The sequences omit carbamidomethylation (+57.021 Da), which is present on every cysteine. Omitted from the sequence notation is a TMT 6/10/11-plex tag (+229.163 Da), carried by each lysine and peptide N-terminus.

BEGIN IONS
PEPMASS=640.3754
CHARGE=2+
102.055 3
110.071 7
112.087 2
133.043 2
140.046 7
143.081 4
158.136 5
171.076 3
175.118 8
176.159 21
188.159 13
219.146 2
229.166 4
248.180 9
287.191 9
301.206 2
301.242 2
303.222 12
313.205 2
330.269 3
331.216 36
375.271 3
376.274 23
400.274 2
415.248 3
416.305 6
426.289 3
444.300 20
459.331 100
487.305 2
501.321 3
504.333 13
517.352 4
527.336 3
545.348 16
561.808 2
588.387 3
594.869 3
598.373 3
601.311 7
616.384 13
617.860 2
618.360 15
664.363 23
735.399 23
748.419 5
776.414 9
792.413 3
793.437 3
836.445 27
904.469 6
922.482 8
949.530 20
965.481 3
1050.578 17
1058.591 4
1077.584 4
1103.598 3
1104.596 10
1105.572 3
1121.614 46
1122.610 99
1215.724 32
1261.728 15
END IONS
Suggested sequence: TLTACQK (prob. 0.99)
Modifications: only the fixed ones
Chemical formula: C49[13C]8H100N12[15N]2O16S
Calculated mass: 1278.7372 Da
Precursor error: -0.7 ppm
Backbone bonds with an ion: 6 of 6
Protein's organism: Nematostella vectensis
Precursor neutral mass: 1278.736 Da
Order taken from the database: none
Peak assignments:
| m/z | ion |
|---|---|
| 376.274 | y(1) +K |
| 504.333 | y(2) +Q |
| 664.363 | y(3) +C |
| 735.399 | y(4) +A |
| 836.445 | y(5) +T |
| 949.530 | y(6) +L |
| 331.216 | b(1) +T |
| 444.300 | b(2) +L |
| 545.348 | b(3) +T |
| 616.384 | b(4) +A |
| 776.414 | b(5) +C |
| 904.469 | b(6) +Q |
| 487.305 | y(2)-NH3 |
| 426.289 | b(2)-H2O |
| 527.336 | b(3)-H2O |
| 598.373 | b(4)-H2O |
| 303.222 | a(1) |
| 416.305 | a(2) |
| 517.352 | a(3) |
| 588.387 | a(4) |
| 748.419 | a(5) |
| 133.043 | imm(C(cam)) |

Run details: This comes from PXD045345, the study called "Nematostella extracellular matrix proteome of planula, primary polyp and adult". Material from Nematostella vectensis was analysed. Experimental condition: material: decellularized mesoglea (extracellular matrix). Proteins were cut into peptides with trypsin. The instrument was Q Exactive.